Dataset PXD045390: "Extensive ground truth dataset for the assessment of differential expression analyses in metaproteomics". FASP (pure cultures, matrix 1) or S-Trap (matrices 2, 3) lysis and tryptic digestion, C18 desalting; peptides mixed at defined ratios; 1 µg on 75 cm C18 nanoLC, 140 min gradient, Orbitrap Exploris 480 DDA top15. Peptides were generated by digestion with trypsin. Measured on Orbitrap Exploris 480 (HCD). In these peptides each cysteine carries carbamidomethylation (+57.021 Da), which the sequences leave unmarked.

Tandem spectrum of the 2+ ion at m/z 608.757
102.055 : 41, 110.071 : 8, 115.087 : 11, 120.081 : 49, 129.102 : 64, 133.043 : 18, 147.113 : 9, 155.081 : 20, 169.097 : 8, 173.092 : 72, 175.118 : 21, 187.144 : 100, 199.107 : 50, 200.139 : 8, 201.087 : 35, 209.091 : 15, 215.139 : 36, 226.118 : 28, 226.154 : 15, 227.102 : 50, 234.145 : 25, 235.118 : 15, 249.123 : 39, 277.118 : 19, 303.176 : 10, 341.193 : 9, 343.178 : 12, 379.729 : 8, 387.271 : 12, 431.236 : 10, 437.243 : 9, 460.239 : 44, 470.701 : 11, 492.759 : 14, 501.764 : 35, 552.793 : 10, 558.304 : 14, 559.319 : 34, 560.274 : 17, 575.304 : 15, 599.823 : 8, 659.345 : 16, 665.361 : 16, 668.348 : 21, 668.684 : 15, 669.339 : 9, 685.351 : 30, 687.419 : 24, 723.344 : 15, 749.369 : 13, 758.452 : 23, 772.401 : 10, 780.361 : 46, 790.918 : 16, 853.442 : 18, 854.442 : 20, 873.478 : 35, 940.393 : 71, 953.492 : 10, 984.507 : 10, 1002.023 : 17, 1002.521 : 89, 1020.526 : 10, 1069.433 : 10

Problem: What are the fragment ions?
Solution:
* 102.055 = imm. E
* 120.081 = imm. F
* 133.043 = imm. C(cam)
* 175.118 = y1
* 249.123 = a2
* 277.118 = b2
* 303.176 = y3
* 431.236 = y4
* 470.701 = y8^2+
* 560.274 = y5
* 723.344 = y6
* 780.361 = y7
* 940.393 = y8
* 1069.433 = y9

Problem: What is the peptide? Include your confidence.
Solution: FECGYEQGAR (firm)

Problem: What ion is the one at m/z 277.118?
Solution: m/z 277.118, ion b2, the first 2 residues (FE), charge 1+.